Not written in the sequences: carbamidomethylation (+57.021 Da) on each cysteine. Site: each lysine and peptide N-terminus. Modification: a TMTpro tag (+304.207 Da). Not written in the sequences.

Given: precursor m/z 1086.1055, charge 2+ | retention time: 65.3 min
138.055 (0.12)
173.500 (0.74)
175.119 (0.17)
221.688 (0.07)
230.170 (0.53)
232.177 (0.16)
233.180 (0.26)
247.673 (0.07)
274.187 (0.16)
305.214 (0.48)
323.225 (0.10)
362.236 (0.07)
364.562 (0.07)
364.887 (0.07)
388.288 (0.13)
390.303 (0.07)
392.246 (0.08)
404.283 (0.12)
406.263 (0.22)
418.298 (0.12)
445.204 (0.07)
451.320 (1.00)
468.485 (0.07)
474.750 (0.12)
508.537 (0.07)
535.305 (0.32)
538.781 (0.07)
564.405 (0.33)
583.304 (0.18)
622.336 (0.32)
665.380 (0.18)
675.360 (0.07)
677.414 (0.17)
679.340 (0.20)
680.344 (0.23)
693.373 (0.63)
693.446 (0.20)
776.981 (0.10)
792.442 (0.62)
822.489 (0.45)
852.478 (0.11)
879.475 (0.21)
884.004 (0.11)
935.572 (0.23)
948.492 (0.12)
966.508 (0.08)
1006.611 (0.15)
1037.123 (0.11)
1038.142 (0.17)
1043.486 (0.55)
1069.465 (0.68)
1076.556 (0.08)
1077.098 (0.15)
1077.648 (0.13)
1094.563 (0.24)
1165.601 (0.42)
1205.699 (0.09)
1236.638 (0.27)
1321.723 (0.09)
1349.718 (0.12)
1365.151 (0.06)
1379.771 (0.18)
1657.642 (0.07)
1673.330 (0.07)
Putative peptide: TESAVSSQAAIEELK (0.99)
Modified residues: only the fixed ones | Mass error: -0.6 ppm | Share of listed intensity explained: 54% | Bonds covered: 14 of 14 | From protein: SH3 domain-containing kinase-binding protein 1 (Sh3kbp1, Q925Q9) | Organism: Rattus norvegicus
Interpreted peaks: {"y1": 451.320, "b4": 693.373, "b5": 792.442, "intact tag": 305.214, "y4": 822.489, "b9": 1165.601, "y2": 564.405, "b2": 535.305, "b3": 622.336, "b10": 1236.638, "b8": 1094.563, "y5": 935.572, "b1": 406.263, "b6": 879.475, "y3": 693.446, "y10": 1379.771, "a4": 665.380, "parent-H2O^2+": 1077.098, "y6": 1006.611, "y7": 1077.648, "b7-H2O": 948.492, "b11": 1349.718, "y8": 1205.699, "a11": 1321.723, "b8-H2O": 1076.556, "b7": 966.508, "b4-H2O": 675.360}

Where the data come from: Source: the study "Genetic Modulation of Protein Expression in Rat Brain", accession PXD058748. Sample from Rattus norvegicus. Sample conditions: material: whole brain. The peptides come from proteins digested with trypsin. The mass spectrometer used was Orbitrap Fusion, with HCD as the fragmentation method.